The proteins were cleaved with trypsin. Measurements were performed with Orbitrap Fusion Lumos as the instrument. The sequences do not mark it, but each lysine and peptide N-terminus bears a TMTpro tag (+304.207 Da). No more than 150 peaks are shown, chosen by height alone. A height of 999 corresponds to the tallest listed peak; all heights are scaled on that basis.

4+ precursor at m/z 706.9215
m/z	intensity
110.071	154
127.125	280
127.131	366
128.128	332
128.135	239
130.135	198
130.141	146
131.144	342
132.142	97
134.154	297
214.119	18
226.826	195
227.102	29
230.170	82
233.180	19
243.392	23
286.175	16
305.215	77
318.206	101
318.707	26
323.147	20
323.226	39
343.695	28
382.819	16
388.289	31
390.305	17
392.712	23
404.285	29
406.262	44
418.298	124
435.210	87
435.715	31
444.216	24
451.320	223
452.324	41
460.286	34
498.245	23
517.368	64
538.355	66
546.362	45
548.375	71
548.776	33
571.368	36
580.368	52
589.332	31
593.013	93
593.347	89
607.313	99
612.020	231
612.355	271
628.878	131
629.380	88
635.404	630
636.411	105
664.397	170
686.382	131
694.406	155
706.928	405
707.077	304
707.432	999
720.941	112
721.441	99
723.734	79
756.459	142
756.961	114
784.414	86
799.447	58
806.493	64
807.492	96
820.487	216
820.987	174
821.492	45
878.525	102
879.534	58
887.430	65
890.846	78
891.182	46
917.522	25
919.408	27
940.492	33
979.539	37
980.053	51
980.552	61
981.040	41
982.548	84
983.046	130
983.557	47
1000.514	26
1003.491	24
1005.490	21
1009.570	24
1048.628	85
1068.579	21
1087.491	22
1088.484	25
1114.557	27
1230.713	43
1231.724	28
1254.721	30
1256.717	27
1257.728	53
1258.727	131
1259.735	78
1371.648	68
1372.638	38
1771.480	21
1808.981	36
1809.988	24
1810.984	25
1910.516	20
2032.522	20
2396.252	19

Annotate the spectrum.
  110.071 imm(H)
  127.125 reporter ion
  127.131 reporter ion
  128.128 reporter ion
  128.135 reporter ion
  130.135 reporter ion
  130.141 reporter ion
  131.144 reporter ion
  132.142 reporter ion
  134.154 reporter ion
  305.215 cleaved tag
  323.147 internal QHG
  390.305 a1
  418.298 b1
  451.320 y1
  452.324 y1 13C
  546.362 b3
  571.368 b5^2+
  580.368 y2
  593.013 b11^3+
  593.347 b11^3+ 13C
  612.020 b12^3+
  612.355 b12^3+ 13C
  628.878 b6^2+
  629.380 b6^2+ 13C
  664.397 b7^2+
  694.406 y3
  720.941 b8^2+
  721.441 b8^2+ 13C
  756.459 b9^2+
  756.961 b9^2+ 13C
  807.492 y4
  820.487 b10^2+
  820.987 b10^2+ 13C
  821.492 b10^2+ 13C2
  878.525 y5
  879.534 y5 13C
  917.522 b12^2+
  1048.628 y7

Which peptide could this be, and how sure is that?
LAGYKDALAQHGIALNEK
Certainty: 90%
Close rivals: none

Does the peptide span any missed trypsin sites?
Total missed: 1 (after K5).